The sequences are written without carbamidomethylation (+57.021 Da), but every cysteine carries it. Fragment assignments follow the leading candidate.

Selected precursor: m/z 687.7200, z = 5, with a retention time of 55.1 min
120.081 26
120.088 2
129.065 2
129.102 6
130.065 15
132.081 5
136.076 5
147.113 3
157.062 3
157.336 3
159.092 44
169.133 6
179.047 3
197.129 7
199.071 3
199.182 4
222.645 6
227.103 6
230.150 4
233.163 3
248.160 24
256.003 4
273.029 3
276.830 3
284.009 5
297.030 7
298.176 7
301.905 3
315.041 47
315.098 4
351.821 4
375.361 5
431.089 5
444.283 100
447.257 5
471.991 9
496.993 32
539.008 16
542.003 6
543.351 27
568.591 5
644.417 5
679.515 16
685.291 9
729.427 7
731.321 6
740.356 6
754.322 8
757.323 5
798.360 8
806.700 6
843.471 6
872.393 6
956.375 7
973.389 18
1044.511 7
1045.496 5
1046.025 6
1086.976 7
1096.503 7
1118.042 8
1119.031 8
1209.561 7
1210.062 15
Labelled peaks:
mz,ion
147.113,y1
248.160,y2
444.283,y4
222.645,y4++
543.351,y5
729.427,y6
843.471,y7
1044.511,y19++
1118.042,y20++
757.323,b9
973.389,b11
1096.503,b32+++
129.102,y1-H2O
230.150,y2-H2O
157.062,b2-H2O
956.375,b11-NH3
129.065,internal-GA
169.133,internal-VP-CO
197.129,internal-VP
227.103,internal-PE
298.176,internal-PVT
120.081,immonium F
136.076,immonium Y
159.092,immonium W
Top candidate: SSNPEGGAGSELIFGGYDHSHFSGSLNWVPVTK selected as M+1
Conf.: 50%
Alternatives: SSN[Deamidated]PEGGAGSELIFGGYDHSHFSGSLNWVPVTK 40%
Source protein: Cathepsin E (CTSE, P14091)
Position in protein: 220-252

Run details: The biological material was derived from Homo sapiens. The method of fragmentation was HCD.